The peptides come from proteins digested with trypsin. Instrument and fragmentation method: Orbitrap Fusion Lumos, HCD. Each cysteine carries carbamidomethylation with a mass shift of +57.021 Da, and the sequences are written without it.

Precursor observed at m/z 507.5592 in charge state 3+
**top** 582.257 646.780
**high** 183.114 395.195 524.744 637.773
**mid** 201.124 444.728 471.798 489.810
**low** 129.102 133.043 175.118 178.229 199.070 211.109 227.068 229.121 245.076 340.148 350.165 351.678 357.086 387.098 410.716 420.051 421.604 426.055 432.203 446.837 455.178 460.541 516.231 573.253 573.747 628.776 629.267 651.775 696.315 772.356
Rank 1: EVEDCVSNRPCR
P(correct): 99%
PTMs: only the fixed ones
Mass error: +3.3 ppm
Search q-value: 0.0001
Observed mass: 1519.656 Da
Stretches of unproven order: N8-R9, P10-C11
Assigned peaks: 646.780 -> y10^2+ | 582.257 -> y9^2+ | 524.744 -> y8^2+ | 395.195 -> y6^2+ | 637.773 -> y10-H2O^2+ | 201.124 -> a2 | 444.728 -> y7^2+ | 211.109 -> b2-H2O | 772.356 -> y6-NH3 | 351.678 -> y5^2+ | 432.203 -> y3 | 516.231 -> y8-NH3^2+ | 175.118 -> y1 | 696.315 -> y11^2+ | 229.121 -> b2 | 133.043 -> immonium C(cam) | 245.076 -> internal-ED | 227.068 -> internal-ED-H2O | 455.178 -> b4-H2O | 573.253 -> y9-H2O^2+ | 573.747 -> y9-NH3^2+ | 340.148 -> b3-H2O